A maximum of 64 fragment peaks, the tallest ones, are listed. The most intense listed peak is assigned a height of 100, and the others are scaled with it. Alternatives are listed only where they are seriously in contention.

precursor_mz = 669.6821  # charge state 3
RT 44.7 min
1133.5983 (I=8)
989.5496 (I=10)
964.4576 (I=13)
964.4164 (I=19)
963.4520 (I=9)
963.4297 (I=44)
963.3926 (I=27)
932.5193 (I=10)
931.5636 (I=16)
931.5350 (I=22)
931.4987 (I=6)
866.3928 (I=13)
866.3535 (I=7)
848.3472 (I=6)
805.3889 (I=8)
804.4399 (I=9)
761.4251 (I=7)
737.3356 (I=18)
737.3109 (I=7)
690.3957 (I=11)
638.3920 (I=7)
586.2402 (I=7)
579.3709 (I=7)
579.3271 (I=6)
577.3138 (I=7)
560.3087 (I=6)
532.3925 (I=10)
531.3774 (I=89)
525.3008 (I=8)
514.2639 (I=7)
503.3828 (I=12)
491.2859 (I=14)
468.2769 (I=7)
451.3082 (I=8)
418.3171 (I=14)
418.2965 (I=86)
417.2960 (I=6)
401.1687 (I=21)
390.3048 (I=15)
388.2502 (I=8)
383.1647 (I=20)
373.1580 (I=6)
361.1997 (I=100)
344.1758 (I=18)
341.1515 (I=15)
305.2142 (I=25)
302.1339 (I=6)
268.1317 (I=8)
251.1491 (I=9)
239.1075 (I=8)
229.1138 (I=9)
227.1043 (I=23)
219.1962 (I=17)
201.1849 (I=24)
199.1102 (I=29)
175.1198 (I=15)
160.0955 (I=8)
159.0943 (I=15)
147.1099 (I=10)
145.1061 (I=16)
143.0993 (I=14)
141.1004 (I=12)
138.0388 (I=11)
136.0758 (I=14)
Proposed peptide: [+304.2054]-ILPTSDLPENFDWR
Certainty: 0.99
Modifications: an iTRAQ 8-plex tag on the N-terminus; Protein: Cysteine proteinase (Ahy_B06g079858, A0A444YGD5); Residues: 121-134; Observed mass: 2006.024 Da; Residues the ladder does not order: P3-D6, N10-D12
Fragment annotation: 159.0943 is Imm-W, 175.1198 is y1, 227.1043 is int. PE, 305.2142 is cleaved tag, 344.1758 is y2-NH3, 361.1997 is y2, 390.3048 is a1, 401.1687 is int. PTSD, 418.2965 is b1, 503.3828 is a2, 531.3774 is b2, 737.3356 is y5, 866.3928 is y6, 931.5350 is b6, 963.4297 is y7

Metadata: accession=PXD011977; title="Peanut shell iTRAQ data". Organism of origin: Arachis hypogaea. The sample: run type: fraction series; material: shell; extract: high-pH reversed-phase peptide fraction; itraq channels: mixed treatment conditions. Cleaved with trypsin. The instrument was TripleTOF 5600.